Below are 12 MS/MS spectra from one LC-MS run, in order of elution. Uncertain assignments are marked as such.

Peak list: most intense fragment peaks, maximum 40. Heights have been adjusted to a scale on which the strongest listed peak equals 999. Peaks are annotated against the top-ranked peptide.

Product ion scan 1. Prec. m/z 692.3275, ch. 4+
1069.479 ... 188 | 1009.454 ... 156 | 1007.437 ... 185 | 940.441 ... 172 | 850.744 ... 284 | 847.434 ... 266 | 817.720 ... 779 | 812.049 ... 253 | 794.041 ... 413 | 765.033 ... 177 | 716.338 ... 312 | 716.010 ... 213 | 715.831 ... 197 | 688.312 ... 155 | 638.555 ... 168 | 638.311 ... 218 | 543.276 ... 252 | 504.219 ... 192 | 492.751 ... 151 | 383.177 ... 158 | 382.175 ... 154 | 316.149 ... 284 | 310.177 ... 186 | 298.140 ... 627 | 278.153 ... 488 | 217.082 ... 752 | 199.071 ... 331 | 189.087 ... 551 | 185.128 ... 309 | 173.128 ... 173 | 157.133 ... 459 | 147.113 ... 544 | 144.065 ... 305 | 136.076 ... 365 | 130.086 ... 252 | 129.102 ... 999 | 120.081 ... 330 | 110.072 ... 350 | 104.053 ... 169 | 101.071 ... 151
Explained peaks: 147.113 y1+ | 278.153 y2+ | 847.434 y7+ | 492.751 y8++ | 543.276 y9++ | 715.831 y12++ | 1009.454 y17++ | 716.010 y18+++ | 765.033 y19+++ | 794.041 y20+++ | 817.720 y21+++ | 850.744 y22+++ | 638.311 y22++++ | 217.082 b2+ | 316.149 b3+ | 129.102 y1-H2O+ | 130.086 y1-NH3+ | 199.071 b2-H2O+ | 298.140 b3-H2O+ | 189.087 a2+ | 101.071 immonium Q | 104.053 immonium M | 110.072 immonium H | 120.081 immonium F | 716.338 y18+++ iso1
First choice: DTVASFKESNEKDTETHAQLQEMK, 0.99

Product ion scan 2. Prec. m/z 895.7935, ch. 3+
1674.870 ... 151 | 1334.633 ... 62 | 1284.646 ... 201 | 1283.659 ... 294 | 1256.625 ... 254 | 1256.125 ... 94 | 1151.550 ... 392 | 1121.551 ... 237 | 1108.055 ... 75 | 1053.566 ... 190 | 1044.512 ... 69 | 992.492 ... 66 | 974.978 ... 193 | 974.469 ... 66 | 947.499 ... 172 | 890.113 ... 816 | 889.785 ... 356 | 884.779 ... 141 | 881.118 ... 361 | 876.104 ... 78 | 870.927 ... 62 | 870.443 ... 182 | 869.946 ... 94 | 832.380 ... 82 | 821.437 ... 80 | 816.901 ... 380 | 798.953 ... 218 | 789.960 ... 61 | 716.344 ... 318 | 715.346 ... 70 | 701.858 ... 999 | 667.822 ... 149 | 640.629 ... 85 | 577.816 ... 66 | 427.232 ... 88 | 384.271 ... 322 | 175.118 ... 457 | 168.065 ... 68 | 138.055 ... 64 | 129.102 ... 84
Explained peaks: 175.118 y1+ | 947.499 y9+ | 701.858 y13++ | 816.901 y15++ | 974.469 y18++ | 1151.550 y21++ | 384.271 b3+ | 1053.566 b9+ | 577.816 b10++ | 1283.659 b11+ | 869.946 b15++ | 1121.551 b20++ | 1256.125 b23++ | 427.232 y4-NH3+ | 1044.512 y10-H2O+ | 889.785 precursor-H2O+++ | 890.113 precursor-NH3+++ | 870.443 b15++ iso1 | 1256.625 b23++ iso1
First choice: KVRPQEVSETEPSRDMLSTAPTAR, 0.90

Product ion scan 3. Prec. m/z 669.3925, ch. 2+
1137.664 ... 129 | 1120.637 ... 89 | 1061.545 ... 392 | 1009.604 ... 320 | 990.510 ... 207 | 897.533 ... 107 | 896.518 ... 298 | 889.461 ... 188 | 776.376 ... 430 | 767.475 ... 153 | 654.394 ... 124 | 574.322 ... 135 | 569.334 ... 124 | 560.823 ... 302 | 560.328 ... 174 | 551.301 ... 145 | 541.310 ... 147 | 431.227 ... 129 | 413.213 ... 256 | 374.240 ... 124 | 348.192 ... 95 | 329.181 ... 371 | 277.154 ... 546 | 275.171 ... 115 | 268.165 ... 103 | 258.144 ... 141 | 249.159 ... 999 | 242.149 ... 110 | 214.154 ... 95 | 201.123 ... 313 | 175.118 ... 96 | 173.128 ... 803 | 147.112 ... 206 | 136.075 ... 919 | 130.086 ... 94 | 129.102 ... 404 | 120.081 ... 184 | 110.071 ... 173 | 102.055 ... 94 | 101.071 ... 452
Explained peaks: 147.112 y1+ | 413.213 y3+ | 541.310 y4+ | 654.394 y5+ | 767.475 y6+ | 896.518 y7+ | 1009.604 y8+ | 1137.664 y9+ | 569.334 y9++ | 201.123 b2+ | 329.181 b3+ | 129.102 y1-H2O+ | 130.086 y1-NH3+ | 258.144 y2-H2O+ | 1120.637 y9-NH3+ | 560.328 y9-H2O++ | 560.823 y9-NH3++ | 173.128 a2+ | 214.154 internal IQ-CO | 242.149 internal IQ | 101.071 immonium Q | 102.055 immonium E | 110.071 immonium H
First choice: SIQIELLKHEK, 0.99
Probable co-eluting peptide: YLATISDAEVQK [z=2] - 275.171 y2+ | 277.154 b2+ | 348.192 b3+ | 374.240 y3+ | 574.322 y5+ | 776.376 y7+ | 889.461 y8+ | 990.510 y9+ | 1061.545 y10+

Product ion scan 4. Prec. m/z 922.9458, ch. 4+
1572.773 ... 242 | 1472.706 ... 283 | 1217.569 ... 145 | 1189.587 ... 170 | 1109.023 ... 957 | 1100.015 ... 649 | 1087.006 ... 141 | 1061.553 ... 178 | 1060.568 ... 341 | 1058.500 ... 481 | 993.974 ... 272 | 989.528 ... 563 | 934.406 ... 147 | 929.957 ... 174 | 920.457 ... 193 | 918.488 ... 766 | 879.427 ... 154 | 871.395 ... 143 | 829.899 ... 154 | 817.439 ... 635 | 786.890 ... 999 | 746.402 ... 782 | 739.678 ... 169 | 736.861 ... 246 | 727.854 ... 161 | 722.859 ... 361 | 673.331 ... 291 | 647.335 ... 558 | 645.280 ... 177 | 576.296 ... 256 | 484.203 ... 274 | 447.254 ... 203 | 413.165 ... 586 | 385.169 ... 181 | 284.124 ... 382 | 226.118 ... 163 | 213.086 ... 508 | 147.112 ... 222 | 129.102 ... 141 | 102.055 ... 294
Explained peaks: 147.112 y1+ | 447.254 y4+ | 576.296 y5+ | 647.335 y6+ | 746.402 y7+ | 817.439 y8+ | 918.488 y9+ | 989.528 y10+ | 1060.568 y11+ | 1189.587 y12+ | 1472.706 y15+ | 736.861 y15++ | 673.331 b12++ | 722.859 b13++ | 1572.773 b14+ | 786.890 b14++ | 993.974 b18++ | 1058.500 b19++ | 1109.023 b20++ | 739.678 b20+++ | 129.102 y1-H2O+ | 727.854 y15-H2O++ | 920.457 b17-H2O++ | 1100.015 b20-H2O++ | 213.086 internal PD | 226.118 internal QP | 284.124 internal PDA | 385.169 internal TPDA | 413.165 internal PDAE | 484.203 internal PDAEA | 102.055 immonium E
First choice: AEPRPAEETHVQVQPSTEETPDAEAATAVAENSVK, 0.99

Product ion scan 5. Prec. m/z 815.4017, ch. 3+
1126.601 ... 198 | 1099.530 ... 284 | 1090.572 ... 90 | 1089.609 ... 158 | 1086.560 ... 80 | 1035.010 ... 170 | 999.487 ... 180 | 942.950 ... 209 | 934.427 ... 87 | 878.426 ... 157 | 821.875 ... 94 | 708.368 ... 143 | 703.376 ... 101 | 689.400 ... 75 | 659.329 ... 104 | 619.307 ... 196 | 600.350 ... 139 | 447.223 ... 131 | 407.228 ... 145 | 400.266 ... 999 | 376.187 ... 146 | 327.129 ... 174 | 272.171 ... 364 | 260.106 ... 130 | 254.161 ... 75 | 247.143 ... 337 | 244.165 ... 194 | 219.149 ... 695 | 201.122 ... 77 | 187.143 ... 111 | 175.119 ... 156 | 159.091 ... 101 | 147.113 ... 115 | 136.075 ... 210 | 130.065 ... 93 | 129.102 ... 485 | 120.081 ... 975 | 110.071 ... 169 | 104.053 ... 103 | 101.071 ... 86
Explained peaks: 147.113 y1+ | 244.165 y2+ | 407.228 y3+ | 619.307 y5+ | 878.426 y14++ | 942.950 y15++ | 999.487 y16++ | 1035.010 y17++ | 1099.530 y18++ | 247.143 b2+ | 376.187 b3+ | 447.223 b4+ | 129.102 y1-H2O+ | 934.427 y15-NH3++ | 219.149 a2+ | 110.071 immonium H | 120.081 immonium F | 136.075 immonium Y
First choice: FVEAIEIC[+57.0215]NDVLREHPDYPK, 0.99

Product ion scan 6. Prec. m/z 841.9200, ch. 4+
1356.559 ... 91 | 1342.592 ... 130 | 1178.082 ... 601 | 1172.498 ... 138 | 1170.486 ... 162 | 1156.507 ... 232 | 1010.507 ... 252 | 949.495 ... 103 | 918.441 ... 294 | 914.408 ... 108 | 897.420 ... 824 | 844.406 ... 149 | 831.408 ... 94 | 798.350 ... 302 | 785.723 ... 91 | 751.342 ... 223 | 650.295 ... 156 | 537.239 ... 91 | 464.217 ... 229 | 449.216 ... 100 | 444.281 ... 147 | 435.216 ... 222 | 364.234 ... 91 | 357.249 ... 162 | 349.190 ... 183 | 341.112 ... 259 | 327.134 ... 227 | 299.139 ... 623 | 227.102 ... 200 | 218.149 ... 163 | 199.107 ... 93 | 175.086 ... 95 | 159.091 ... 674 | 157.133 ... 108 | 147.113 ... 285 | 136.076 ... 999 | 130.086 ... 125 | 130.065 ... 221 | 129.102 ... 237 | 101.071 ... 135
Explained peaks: 147.113 y1+ | 357.249 y3+ | 444.281 y4+ | 831.408 y7+ | 918.441 y8+ | 1178.082 y20++ | 785.723 y20+++ | 537.239 b5+ | 798.350 b7+ | 897.420 b8+ | 449.216 b8++ | 1010.507 b9+ | 129.102 y1-H2O+ | 130.086 y1-NH3+ | 101.071 immonium Q
First choice: AQEHAFNVIPELEQEKLDQNLSEEESPIK, 0.90

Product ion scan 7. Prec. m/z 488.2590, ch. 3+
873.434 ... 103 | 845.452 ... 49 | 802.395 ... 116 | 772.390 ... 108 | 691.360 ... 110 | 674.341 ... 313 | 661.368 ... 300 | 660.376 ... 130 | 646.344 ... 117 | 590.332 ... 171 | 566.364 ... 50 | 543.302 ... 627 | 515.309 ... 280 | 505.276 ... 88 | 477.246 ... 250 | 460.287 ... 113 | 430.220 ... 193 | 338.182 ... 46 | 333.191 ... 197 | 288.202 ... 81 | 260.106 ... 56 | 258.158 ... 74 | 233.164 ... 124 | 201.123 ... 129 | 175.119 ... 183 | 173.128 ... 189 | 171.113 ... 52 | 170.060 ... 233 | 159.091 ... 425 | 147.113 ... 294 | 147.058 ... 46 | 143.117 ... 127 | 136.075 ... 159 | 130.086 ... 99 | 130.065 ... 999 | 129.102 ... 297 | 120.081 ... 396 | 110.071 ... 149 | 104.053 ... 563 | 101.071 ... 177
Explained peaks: 147.113 y1+ | 333.191 y2+ | 477.246 y4+ | 590.332 y5+ | 661.368 y6+ | 430.220 b3+ | 543.302 b4+ | 674.341 b5+ | 802.395 b6+ | 873.434 b7+ | 129.102 y1-H2O+ | 130.086 y1-NH3+ | 772.390 y7-NH3+ | 515.309 a4+ | 646.344 a5+ | 143.117 internal LG-CO | 171.113 internal LG | 260.106 internal MQ | 101.071 immonium Q | 104.053 immonium M | 159.091 immonium W
First choice: RSWIMQALGSWK, 0.99

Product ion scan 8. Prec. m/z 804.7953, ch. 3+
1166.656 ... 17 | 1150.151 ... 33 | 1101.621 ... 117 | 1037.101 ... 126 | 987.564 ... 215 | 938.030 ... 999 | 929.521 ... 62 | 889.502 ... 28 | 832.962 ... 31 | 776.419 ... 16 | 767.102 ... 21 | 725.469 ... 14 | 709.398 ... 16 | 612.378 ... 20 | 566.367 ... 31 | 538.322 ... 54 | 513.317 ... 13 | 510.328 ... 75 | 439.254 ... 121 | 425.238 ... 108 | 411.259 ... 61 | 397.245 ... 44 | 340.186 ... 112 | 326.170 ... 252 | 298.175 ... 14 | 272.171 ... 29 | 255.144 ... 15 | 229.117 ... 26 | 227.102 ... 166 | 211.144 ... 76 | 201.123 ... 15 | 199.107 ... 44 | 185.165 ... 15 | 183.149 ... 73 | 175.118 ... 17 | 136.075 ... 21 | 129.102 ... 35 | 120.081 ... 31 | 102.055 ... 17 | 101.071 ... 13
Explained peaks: 175.118 y1+ | 272.171 y2+ | 513.317 y4+ | 612.378 y5+ | 725.469 y6+ | 1166.656 y10+ | 776.419 y13++ | 832.962 y14++ | 889.502 y15++ | 938.030 y16++ | 987.564 y17++ | 1037.101 y18++ | 1101.621 y19++ | 1150.151 y20++ | 767.102 y20+++ | 211.144 b2+ | 340.186 b3+ | 439.254 b4+ | 538.322 b5+ | 255.144 y2-NH3+ | 929.521 y16-NH3++ | 183.149 a2+ | 411.259 a4+ | 510.328 a5+ | 199.107 internal PE-CO | 201.123 internal EV-CO | 227.102 internal PE | 229.117 internal EV | 326.170 internal PEV | 425.238 internal PEVV | 709.398 internal PLLNRD | 101.071 immonium Q | 102.055 immonium E
First choice: LPEVVPLLNRDQNQALVQLPR, 0.99

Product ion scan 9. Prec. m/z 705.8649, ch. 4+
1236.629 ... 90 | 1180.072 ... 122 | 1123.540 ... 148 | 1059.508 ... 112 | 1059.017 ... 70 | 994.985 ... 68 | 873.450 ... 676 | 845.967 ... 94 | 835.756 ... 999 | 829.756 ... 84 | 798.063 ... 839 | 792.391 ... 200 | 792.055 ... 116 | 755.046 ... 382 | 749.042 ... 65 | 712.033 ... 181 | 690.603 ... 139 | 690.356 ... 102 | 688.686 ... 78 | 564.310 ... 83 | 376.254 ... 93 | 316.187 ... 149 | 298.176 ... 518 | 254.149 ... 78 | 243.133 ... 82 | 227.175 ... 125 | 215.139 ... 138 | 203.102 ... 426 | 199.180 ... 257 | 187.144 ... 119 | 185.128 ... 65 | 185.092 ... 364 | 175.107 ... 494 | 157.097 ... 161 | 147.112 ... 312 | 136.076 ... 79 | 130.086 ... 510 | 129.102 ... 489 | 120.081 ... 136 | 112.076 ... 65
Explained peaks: 147.112 y1+ | 376.254 y3+ | 845.967 y13++ | 564.310 y13+++ | 712.033 y17+++ | 755.046 y18+++ | 798.063 y19+++ | 835.756 y20+++ | 873.450 y21+++ | 203.102 b2+ | 316.187 b3+ | 129.102 y1-H2O+ | 130.086 y1-NH3+ | 185.092 b2-H2O+ | 298.176 b3-H2O+ | 175.107 a2+ | 187.144 internal TL-CO | 199.180 internal LL-CO | 215.139 internal TL | 227.175 internal LL | 243.133 internal LE | 120.081 immonium F
First choice: TTLLEEAQEDVRQQLREFEETKK, 0.90

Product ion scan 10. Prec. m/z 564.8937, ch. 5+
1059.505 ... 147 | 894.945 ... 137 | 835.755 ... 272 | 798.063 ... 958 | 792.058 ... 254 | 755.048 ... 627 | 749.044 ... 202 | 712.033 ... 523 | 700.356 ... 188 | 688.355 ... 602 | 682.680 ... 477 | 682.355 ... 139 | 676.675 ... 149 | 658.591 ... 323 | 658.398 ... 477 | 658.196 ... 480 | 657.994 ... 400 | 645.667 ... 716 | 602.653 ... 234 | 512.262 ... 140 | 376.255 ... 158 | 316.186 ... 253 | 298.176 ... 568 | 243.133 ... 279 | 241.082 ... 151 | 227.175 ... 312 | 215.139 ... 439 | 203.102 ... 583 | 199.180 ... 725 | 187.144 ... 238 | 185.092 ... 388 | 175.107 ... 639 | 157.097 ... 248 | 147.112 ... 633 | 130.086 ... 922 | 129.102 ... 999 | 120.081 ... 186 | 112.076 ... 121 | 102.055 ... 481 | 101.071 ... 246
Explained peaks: 147.112 y1+ | 376.255 y3+ | 602.653 y14+++ | 645.667 y15+++ | 688.355 y16+++ | 712.033 y17+++ | 755.048 y18+++ | 798.063 y19+++ | 835.755 y20+++ | 203.102 b2+ | 316.186 b3+ | 129.102 y1-H2O+ | 130.086 y1-NH3+ | 185.092 b2-H2O+ | 298.176 b3-H2O+ | 175.107 a2+ | 187.144 internal TL-CO | 199.180 internal LL-CO | 215.139 internal TL | 227.175 internal LL | 243.133 internal LE | 101.071 immonium Q | 102.055 immonium E | 120.081 immonium F
First choice: TTLLEEAQEDVRQQLREFEETKK, 0.90

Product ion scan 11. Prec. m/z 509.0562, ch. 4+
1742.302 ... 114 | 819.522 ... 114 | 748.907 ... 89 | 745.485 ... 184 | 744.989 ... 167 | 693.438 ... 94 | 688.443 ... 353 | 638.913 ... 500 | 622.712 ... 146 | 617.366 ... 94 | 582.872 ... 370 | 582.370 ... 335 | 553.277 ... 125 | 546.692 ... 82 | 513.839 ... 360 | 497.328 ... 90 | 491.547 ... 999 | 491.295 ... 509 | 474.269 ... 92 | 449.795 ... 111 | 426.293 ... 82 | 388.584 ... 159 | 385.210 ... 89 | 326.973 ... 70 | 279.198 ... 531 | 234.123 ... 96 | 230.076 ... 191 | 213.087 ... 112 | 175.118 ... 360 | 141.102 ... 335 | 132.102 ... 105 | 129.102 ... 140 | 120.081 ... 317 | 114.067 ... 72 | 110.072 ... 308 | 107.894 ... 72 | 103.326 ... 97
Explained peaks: 175.118 y1+ | 279.198 y4++ | 449.795 y7++ | 513.839 y8++ | 582.370 y9++ | 388.584 y9+++ | 638.913 y10++ | 688.443 y11++ | 744.989 y12++ | 491.295 y16++++ | 426.293 y3-H2O+ | 141.102 a2+ | 213.087 internal PD | 230.076 internal DN | 474.269 internal NFLV | 110.072 immonium H | 120.081 immonium F | 491.547 y16++++ iso1 | 582.872 y9++ iso1 | 745.485 y12++ iso1
First choice: APDNFLVLHKLIDLLRR, 0.99

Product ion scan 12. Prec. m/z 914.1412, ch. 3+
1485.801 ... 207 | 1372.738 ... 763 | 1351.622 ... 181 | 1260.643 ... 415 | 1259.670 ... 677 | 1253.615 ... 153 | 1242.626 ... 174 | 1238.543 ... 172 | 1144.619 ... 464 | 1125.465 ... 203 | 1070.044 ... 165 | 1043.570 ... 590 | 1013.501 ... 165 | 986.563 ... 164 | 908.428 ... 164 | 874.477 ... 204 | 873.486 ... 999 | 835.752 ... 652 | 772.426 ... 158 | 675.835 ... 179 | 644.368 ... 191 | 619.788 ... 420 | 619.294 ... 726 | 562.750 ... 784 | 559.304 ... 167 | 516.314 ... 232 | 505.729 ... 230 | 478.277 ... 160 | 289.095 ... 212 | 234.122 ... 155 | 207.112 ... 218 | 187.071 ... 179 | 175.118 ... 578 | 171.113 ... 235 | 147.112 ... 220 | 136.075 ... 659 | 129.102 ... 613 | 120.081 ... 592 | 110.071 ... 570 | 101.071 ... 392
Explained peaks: 175.118 y1+ | 516.314 y4+ | 644.368 y5+ | 772.426 y6+ | 873.486 y7+ | 986.563 y8+ | 1043.570 y9+ | 1144.619 y10+ | 1259.670 y11+ | 1372.738 y12+ | 1485.801 y13+ | 289.095 b2+ | 1242.626 y11-NH3+ | 505.729 b8-H2O++ | 1125.465 b9-NH3+ | 562.750 b9-H2O++ | 1238.543 b10-NH3+ | 619.294 b10-H2O++ | 619.788 b10-NH3++ | 1351.622 b11-NH3+ | 675.835 b11-H2O++ | 101.071 a1+ | 171.113 internal GI | 478.277 internal LLHN | 110.071 immonium H | 120.081 immonium F
First choice: QC[+57.0215]NN[+0.9840]FLLHNLILDTGITQQLVER, 0.55; or QC[+57.0215]N[+0.9840]NFLLHNLILDTGITQQLVER, 0.30; or QC[+57.0215]NNFLLHN[+0.9840]LILDTGITQQLVER, 0.15

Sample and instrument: Organism(s): Homo sapiens. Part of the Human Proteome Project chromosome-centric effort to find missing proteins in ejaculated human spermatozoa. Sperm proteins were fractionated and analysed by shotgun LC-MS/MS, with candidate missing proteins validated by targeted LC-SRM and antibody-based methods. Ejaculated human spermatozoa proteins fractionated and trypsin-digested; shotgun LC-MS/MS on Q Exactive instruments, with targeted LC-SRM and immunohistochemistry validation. Conditions of this sample: material: ejaculated spermatozoa. enzyme=trypsin. Fragmentation mode: HCD.